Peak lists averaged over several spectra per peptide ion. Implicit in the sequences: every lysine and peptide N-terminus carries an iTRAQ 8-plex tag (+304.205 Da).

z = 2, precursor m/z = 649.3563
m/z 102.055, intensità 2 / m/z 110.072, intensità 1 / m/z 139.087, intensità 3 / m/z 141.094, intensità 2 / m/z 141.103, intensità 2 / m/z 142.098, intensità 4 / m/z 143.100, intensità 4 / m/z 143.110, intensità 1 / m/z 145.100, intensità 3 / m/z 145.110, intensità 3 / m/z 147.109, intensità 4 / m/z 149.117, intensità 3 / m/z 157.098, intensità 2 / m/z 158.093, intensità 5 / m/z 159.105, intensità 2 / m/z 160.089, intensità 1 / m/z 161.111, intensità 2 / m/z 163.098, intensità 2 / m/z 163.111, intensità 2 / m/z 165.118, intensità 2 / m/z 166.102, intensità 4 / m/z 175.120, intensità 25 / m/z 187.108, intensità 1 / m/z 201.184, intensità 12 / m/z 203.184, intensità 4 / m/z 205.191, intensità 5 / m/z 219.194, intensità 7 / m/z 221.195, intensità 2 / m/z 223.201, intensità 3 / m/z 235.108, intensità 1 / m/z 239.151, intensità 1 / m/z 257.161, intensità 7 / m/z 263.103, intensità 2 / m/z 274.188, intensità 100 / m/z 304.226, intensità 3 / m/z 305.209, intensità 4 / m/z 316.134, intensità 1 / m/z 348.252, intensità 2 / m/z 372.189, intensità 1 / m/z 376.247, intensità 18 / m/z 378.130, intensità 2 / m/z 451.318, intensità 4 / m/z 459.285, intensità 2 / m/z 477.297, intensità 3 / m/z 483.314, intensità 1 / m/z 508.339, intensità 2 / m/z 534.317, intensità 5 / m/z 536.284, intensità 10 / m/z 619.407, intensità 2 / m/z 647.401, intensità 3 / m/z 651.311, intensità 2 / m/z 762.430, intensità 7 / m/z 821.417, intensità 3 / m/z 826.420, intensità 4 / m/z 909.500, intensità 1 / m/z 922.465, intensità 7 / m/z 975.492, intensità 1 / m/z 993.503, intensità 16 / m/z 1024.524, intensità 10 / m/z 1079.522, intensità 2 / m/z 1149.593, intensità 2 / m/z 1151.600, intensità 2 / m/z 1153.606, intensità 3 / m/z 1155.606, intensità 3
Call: ATGIDFDVR
Posterior probability: 99%
Modified residues: only the fixed ones
Chemical formula: C50[13C]7H92N15[15N]O18
Matched peaks:
m/z 102.055, intensità 2 unassigned / m/z 110.072, intensità 1 unassigned / m/z 139.087, intensità 3 unassigned / m/z 141.094, intensità 2 unassigned / m/z 141.103, intensità 2 unassigned / m/z 142.098, intensità 4 unassigned / m/z 143.100, intensità 4 unassigned / m/z 143.110, intensità 1 unassigned / m/z 145.100, intensità 3 unassigned / m/z 145.110, intensità 3 unassigned / m/z 147.109, intensità 4 unassigned / m/z 149.117, intensità 3 unassigned / m/z 157.098, intensità 2 unassigned / m/z 158.093, intensità 5 y1-NH3 / m/z 159.105, intensità 2 unassigned / m/z 160.089, intensità 1 unassigned / m/z 161.111, intensità 2 unassigned / m/z 163.098, intensità 2 unassigned / m/z 163.111, intensità 2 unassigned / m/z 165.118, intensità 2 unassigned / m/z 166.102, intensità 4 unassigned / m/z 175.120, intensità 25 y1 / m/z 187.108, intensità 1 unassigned / m/z 201.184, intensità 12 unassigned / m/z 203.184, intensità 4 unassigned / m/z 205.191, intensità 5 unassigned / m/z 219.194, intensità 7 unassigned / m/z 221.195, intensità 2 unassigned / m/z 223.201, intensità 3 unassigned / m/z 235.108, intensità 1 int DF-CO / m/z 239.151, intensità 1 unassigned / m/z 257.161, intensità 7 y2-NH3 / m/z 263.103, intensità 2 int DF / m/z 274.188, intensità 100 y2 / m/z 304.226, intensità 3 unassigned / m/z 305.209, intensità 4 cleaved tag / m/z 316.134, intensità 1 unassigned / m/z 348.252, intensità 2 a1 / m/z 372.189, intensità 1 y3-NH3 / m/z 376.247, intensità 18 b1 / m/z 378.130, intensità 2 int DFD / m/z 451.318, intensità 4 unassigned / m/z 459.285, intensità 2 b2-H2O / m/z 477.297, intensità 3 b2 / m/z 483.314, intensità 1 unassigned / m/z 508.339, intensità 2 unassigned / m/z 534.317, intensità 5 b3 / m/z 536.284, intensità 10 y4 / m/z 619.407, intensità 2 a4 / m/z 647.401, intensità 3 b4 / m/z 651.311, intensità 2 y5 / m/z 762.430, intensità 7 b5 / m/z 821.417, intensità 3 y7 / m/z 826.420, intensità 4 unassigned / m/z 909.500, intensità 1 b6 / m/z 922.465, intensità 7 y8 / m/z 975.492, intensità 1 unassigned / m/z 993.503, intensità 16 unassigned / m/z 1024.524, intensità 10 b7 / m/z 1079.522, intensità 2 unassigned / m/z 1149.593, intensità 2 unassigned / m/z 1151.600, intensità 2 unassigned / m/z 1153.606, intensità 3 unassigned / m/z 1155.606, intensità 3 unassigned

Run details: Taxon: Escherichia coli. Fragmentation: HCD.